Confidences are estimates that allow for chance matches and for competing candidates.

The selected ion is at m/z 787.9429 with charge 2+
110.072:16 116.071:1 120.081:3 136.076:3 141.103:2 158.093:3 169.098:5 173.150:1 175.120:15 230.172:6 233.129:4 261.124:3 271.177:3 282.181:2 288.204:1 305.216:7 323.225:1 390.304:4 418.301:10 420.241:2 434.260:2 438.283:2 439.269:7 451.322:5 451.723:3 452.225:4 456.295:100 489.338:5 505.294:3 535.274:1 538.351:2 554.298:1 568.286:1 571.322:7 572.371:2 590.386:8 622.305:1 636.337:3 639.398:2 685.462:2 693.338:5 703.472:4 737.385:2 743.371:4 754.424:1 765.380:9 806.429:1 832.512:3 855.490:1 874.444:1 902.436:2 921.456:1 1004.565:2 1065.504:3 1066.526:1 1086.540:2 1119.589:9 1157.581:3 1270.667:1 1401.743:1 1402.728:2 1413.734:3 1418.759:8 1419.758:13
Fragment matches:
* 141.103 = PA-CO internal
* 158.093 = y1-NH3
* 169.098 = PA internal
* 175.120 = y1
* 271.177 = y2-NH3
* 282.181 = PAL internal
* 288.204 = y2
* 305.216 = intact tag
* 390.304 = a1
* 418.301 = b1
* 438.283 = y4-H2O
* 439.269 = y4-NH3
* 456.295 = y4
* 489.338 = b2
* 554.298 = y5-NH3
* 571.322 = y5
* 572.371 = b3-H2O
* 590.386 = b3
* 685.462 = b4-H2O
* 703.472 = b4
* 743.371 = y7
* 832.512 = b5
* 1004.565 = b7
* 1086.540 = y10
* 1119.589 = b8
* 1157.581 = y11
Interpretation: [+304.2071]-LATIEGDDPALR (prob. 0.99)
Modified residues: a TMTpro tag on the N-terminus | Theoretical neutral mass: 1573.8636 Da | Mass error: +4.8 ppm | Protein: PH and SEC7 domain-containing protein 2 (Psd2, Q6P1I6) | Organism: Mus musculus | Stretches of unproven order: G6-D7, P9-A10

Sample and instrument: Sampled organism(s): Mus musculus. Experimental condition: material: medial prefrontal cortex. Cleavage enzyme: trypsin. Acquisition was done on Orbitrap Fusion Lumos.